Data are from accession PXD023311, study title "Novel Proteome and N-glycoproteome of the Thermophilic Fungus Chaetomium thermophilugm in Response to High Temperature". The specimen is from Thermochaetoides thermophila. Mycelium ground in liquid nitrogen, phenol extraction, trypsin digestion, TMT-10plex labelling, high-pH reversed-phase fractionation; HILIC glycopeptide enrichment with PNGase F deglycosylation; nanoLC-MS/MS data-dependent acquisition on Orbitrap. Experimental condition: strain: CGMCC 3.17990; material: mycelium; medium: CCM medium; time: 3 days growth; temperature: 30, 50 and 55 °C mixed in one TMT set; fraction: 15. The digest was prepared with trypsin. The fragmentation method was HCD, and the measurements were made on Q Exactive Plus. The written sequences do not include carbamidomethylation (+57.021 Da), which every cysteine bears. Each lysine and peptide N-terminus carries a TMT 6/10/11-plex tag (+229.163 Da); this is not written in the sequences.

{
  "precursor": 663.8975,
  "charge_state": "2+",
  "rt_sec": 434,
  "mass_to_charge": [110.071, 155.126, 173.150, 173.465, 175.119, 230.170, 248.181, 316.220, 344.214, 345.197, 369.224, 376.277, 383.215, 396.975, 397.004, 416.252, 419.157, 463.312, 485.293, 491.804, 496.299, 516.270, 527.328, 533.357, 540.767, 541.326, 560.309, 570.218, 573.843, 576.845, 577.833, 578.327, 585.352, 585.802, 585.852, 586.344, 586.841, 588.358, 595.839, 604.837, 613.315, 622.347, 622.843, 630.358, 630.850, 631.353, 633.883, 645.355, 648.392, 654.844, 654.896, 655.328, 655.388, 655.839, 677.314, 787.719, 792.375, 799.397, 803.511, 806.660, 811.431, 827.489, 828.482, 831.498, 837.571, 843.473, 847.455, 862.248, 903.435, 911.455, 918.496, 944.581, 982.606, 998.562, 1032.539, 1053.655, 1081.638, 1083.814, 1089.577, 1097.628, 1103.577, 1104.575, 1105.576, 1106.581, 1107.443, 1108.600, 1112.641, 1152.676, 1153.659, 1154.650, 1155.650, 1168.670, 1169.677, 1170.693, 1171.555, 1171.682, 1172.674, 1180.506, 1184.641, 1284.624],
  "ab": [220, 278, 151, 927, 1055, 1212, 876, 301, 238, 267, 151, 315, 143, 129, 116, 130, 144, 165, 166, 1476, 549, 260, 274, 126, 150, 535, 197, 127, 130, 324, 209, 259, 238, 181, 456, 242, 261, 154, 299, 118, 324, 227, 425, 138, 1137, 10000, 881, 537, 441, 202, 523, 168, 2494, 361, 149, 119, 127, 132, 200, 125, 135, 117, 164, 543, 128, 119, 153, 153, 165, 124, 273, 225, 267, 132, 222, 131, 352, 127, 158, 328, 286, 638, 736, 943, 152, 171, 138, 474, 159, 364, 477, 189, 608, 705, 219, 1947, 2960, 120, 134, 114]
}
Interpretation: DKELHAR (75%)
Observed mass: 1325.780 Da
What each peak is: 110.071: imm. H, 175.119: y1, 230.170: whole tag, 345.197: b1, 383.215: y3, 491.804: y6²⁺, 496.299: y4, 541.326: b5²⁺, 576.845: b6²⁺, 654.896: prec-H2O²⁺, 655.388: prec-NH3²⁺, 803.511: a3, 831.498: b3, 944.581: b4, 982.606: y6, 1081.638: b5, 1152.676: b6